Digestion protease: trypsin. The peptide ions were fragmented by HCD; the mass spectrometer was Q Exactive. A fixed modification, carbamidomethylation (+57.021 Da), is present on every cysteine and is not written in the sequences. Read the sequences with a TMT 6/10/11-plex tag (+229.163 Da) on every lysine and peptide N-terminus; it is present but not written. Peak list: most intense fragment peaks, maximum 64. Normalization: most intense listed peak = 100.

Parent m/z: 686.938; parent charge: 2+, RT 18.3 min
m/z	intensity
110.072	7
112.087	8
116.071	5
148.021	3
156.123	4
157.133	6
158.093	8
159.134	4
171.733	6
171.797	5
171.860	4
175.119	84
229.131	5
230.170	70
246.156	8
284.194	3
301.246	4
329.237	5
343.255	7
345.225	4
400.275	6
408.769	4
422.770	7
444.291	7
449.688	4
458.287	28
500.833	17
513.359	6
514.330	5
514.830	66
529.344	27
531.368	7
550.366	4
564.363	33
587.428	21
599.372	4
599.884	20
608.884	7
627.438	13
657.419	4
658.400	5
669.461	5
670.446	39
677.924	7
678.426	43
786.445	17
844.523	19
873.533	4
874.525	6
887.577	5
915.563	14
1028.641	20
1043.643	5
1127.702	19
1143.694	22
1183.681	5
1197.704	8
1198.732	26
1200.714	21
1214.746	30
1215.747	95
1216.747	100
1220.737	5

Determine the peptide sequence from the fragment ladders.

The precursor is at m/z 686.938, its charge is 2+, and its neutral mass is 1371.861 Da.

Series: y; read from: C-terminus; start: water plus a proton (19.018):
y1 175.119: +156.101 = R
y2 246.156: +71.037 = A
y3 345.225: +99.069 = V
y5 529.344: +184.119 = a gap (could be A + L/I, in either order)
y6 658.400: +129.056 = E
y7 786.445: +128.045 = Q
The last y ion falls 586.42 short of MH+, which corresponds to K(+229.16) with the terminal +229.16

The b-ion series, read from the N-terminus, with a start of 1.007 (one proton):
b1 587.428: +586.421 = K(+229.16) with the terminal +229.16
b3 844.523: +257.095 = a gap (could be C(+57.02) + P, or E + Q, in either order)
b4 915.563: +71.040 = A
b5 1028.641: +113.078 = L/I
b6 1127.702: +99.061 = V
Remainder from the last b ion to MH+ minus water: 227.16 = a gap (could be A + R, in either order)

The peptide matched here is KQEALVAR; its mass is calculated as 1371.860 Da. The masses do not tell L from I, so that choice is not read from the ladders.

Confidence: 99%
Peaks accounted for: 112.087 = imm(R-NH3); 158.093 = y1-NH3; 175.119 = y1; 229.131 = y2-NH3; 230.170 = intact tag; 246.156 = y2; 345.225 = y3; 458.287 = b4²⁺; 514.830 = b5²⁺; 529.344 = y5; 564.363 = b6²⁺; 587.428 = b1; 599.884 = b7²⁺; 658.400 = y6; 677.924 = precursor-H2O²⁺; 678.426 = precursor-NH3²⁺; 786.445 = y7; 844.523 = b3; 887.577 = a4; 915.563 = b4; 1028.641 = b5; 1127.702 = b6